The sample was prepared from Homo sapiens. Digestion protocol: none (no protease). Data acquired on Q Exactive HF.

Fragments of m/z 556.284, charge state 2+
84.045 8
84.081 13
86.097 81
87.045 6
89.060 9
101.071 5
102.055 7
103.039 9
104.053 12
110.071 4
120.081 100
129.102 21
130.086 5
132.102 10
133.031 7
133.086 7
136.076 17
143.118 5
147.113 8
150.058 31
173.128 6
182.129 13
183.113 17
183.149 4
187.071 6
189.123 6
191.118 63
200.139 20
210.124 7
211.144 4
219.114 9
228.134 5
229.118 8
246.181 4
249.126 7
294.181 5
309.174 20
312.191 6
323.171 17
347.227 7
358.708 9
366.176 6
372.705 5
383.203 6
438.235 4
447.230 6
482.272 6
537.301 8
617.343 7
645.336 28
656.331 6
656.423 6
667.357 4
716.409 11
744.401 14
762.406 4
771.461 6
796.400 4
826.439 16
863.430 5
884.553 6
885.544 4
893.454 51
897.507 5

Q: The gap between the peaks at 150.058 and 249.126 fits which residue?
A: The gap equals 99.068 and corresponds to valine (V), which has a residue mass of 99.068.

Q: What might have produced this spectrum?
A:
* AFPERVYVM (0.99)

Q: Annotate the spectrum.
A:
y1+ 150.058
y2+ 249.126
y5+ 667.357
y6+ 796.400
y7+ 893.454
y7++ 447.230
b2+ 219.114
a2+ 191.118
int(PER) 383.203
int(PERV) 482.272
int(PERVY) 645.336
int(PERVYV) 744.401
E-H2O immonium 84.045
E immonium 102.055
M immonium 104.053
F immonium 120.081
Y immonium 136.076

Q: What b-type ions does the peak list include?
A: b2.